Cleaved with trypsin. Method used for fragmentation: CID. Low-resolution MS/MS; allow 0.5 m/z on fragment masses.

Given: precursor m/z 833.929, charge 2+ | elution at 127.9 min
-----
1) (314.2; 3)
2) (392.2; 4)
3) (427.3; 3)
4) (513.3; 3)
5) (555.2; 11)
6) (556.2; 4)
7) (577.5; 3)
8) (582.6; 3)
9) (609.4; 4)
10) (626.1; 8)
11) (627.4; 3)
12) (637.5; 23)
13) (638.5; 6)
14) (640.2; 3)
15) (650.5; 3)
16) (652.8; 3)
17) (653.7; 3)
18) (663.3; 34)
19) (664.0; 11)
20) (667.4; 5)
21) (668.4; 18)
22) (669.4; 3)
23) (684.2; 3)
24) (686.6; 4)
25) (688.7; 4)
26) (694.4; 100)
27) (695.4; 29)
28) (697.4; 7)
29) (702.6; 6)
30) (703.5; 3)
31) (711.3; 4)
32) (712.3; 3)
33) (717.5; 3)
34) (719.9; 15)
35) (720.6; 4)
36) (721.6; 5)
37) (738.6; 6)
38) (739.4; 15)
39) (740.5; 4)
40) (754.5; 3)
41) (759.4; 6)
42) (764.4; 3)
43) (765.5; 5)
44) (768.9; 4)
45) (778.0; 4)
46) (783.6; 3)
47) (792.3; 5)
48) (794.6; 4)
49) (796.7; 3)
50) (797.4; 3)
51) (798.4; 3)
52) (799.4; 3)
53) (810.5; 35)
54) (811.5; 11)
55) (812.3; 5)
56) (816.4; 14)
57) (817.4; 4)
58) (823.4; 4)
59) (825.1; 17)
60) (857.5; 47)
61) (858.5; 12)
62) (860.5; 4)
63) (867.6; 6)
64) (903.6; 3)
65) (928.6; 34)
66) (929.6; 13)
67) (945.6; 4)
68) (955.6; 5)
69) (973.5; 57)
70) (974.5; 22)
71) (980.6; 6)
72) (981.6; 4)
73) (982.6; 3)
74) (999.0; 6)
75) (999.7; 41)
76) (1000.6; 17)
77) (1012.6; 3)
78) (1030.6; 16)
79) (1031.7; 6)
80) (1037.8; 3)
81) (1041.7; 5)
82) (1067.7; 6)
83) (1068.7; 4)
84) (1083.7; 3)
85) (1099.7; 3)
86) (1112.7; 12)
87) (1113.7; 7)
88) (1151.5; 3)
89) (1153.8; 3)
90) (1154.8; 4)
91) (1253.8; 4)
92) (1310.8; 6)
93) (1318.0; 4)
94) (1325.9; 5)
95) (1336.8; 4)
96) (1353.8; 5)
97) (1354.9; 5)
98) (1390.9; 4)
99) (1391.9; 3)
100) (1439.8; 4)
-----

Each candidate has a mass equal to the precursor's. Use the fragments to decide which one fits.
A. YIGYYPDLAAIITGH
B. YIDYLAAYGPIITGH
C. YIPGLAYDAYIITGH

Answer B: YIDYLAAYGPIITGH. b and y ions matched to peaks: 6 for A, 17 for B and 7 for C.

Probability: 0.99
Annotation: 694.4: y7; 973.5: b8; 857.5: y8; 999.7: y10; 810.5: b7; 928.6: y9; 695.4: y7 isotope; 637.5: y6; 974.5: b8 isotope; 668.4: b5; 825.1: p-H2O²⁺; 1000.6: y10 isotope; 1030.6: b9; 739.4: b6; 929.6: y9 isotope; 1112.7: y11; 858.5: y8 isotope; 811.5: b7 isotope; 555.2: b4; 1113.7: y11 isotope; 1031.7: b9 isotope; 1353.8: b12; 955.6: b8-H2O; 1354.9: b12 isotope; 556.2: b4 isotope; 392.2: b3; 740.5: b6 isotope; 1012.6: b9-H2O; 427.3: y4; 314.2: y3; 669.4: b5 isotope